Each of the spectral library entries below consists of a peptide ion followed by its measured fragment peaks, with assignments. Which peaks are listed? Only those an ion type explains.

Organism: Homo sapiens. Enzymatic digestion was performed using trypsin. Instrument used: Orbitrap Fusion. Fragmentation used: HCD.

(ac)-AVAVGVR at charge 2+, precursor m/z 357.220
72.081 / 63 [imm V]
175.119 / 35 [y1]
185.128 / 100 [a2]
274.187 / 12 [y2]
300.695 / 33 [y6++]
348.213 / 82 [precursor-H2O++]
430.276 / 58 [y4]
583.356 / 7 [y6-NH3]
600.382 / 88 [y6]
Confidence: probable, 85%
Next best: (ac)-AAVVGVR (outside chance, 10%)